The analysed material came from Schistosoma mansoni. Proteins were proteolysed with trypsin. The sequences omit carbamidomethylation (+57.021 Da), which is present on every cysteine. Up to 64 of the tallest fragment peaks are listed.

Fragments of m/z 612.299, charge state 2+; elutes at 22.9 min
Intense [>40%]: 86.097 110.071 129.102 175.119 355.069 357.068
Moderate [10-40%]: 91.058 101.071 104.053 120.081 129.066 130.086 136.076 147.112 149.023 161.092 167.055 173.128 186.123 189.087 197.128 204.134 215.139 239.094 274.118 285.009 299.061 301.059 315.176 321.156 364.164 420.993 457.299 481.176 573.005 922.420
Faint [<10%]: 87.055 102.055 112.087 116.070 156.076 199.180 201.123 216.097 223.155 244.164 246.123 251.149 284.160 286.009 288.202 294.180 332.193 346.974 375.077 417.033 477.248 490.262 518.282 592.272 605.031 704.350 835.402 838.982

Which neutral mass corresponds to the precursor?
1222.583 Da. Working: subtract the proton mass 1.00728 from the m/z, then multiply by 2.

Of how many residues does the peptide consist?
A total of 11 residues.

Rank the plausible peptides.
TSLSDKDICGK
ID confidence: 0.99

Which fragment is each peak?
86.097 = imm L/I | 129.102 = y(1)-H2O | 130.086 = y(1)-NH3 | 147.112 = y(1) | 161.092 = a(2) | 186.123 = y(2)-H2O | 189.087 = b(2) | 204.134 = y(2) | 284.160 = b(3)-H2O | 364.164 = y(3) | 477.248 = y(4) | 592.272 = y(5) | 835.402 = y(7) | 922.420 = y(8)

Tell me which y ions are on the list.
y1, y2, y3, y4, y5, y7 and y8.

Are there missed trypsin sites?
Yes: after K6 (1 in all).

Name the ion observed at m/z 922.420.
The peak at m/z 922.420 is assigned to y(8), which represents the last 8 residues (SDKDICGK), charge 1+.

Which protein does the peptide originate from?
Putative rhoptry associated membrane antigen (A0A3Q0KHA7), residues 518 to 528.